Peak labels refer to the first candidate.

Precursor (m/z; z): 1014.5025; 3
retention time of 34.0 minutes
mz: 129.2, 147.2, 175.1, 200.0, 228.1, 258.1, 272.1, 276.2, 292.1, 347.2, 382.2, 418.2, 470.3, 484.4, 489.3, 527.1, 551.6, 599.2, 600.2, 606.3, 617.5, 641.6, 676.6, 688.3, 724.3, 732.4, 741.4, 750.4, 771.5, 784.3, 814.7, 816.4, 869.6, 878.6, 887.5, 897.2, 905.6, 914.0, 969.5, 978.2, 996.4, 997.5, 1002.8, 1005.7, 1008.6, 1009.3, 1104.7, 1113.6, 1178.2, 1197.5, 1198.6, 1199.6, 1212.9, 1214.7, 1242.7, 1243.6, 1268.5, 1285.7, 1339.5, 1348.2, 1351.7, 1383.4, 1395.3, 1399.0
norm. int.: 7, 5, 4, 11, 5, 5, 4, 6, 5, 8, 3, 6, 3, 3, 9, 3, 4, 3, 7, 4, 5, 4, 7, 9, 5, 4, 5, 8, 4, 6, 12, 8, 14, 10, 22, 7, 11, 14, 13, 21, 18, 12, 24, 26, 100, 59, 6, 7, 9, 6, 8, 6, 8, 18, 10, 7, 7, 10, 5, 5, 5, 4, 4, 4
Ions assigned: 129.2 is y1-H2O; 147.2 is y1; 228.1 is b2; 258.1 is y2-H2O; 276.2 is y2; 347.2 is y3; 418.2 is y4; 489.3 is y5; 600.2 is y6-NH3; 606.3 is b10^2; 617.5 is y6; 688.3 is y7; 814.7 is b14^2; 816.4 is y8; 869.6 is b15-H2O^2; 878.6 is b15^2; 887.5 is y9; 914.0 is b16^2; 978.2 is b17^2; 1178.2 is y22^2; 1197.5 is y12-NH3; 1214.7 is y12; 1242.7 is y23^2; 1285.7 is y13; 1351.7 is b12-H2O; 1383.4 is b26^2
Possible peptides:
1. QVEEAERLKQSAEEQAQAQAQAQAAAEK isolated at M+1 - probable, 90%
Modified residues: none
Molecular formula: C124H206N40O49
Share of listed intensity explained: 36%
Bonds covered: 17 of 27
Observed mass: 3040.486 Da (M+1 peak)

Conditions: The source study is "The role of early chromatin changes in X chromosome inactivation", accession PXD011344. Sample species: Mus musculus. Recorded for this sample: strain: TX1072 female embryonic stem cell line or derived clone; material: embryonic stem cell nuclear extract; extract: anti-FLAG immunoprecipitation, on-bead digest. Peptides were produced with trypsin as the protease. Acquisition: HCD on Orbitrap Fusion. Low-resolution MS/MS; allow 0.5 m/z on fragment masses.